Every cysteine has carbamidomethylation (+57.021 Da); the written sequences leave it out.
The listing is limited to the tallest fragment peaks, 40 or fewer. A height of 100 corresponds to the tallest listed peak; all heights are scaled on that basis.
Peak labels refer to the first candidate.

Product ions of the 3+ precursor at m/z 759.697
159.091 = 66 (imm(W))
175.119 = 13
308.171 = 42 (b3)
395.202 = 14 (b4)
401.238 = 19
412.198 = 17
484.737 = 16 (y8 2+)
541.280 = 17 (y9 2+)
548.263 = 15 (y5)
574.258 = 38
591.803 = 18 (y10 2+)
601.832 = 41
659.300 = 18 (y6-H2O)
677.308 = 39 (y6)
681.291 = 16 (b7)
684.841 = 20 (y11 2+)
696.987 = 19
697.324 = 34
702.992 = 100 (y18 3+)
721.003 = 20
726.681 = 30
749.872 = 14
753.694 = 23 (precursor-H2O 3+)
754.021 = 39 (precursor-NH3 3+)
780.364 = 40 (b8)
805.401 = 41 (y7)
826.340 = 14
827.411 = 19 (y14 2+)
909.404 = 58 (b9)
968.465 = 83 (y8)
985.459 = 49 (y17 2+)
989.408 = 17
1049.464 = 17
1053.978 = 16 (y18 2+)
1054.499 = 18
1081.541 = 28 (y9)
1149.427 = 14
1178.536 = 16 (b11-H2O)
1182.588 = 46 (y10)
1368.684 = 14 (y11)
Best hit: VAHSNDGVEWTIYKEQGTDK, probability 0.99
Calculated mass: 2276.0709 Da; Intensity explained: 72%; Cleavages seen: 13 of 19; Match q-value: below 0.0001

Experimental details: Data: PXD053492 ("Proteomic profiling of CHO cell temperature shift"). Material from Cricetulus griseus was analysed. Experimental condition: strain: CHO-K1 (monoclonal antibody producing); material: cells; medium: SFM-II; treatment: temperature shift to 31 °C. The protein sample was treated with trypsin for digestion. Acquired on Orbitrap Eclipse with HCD.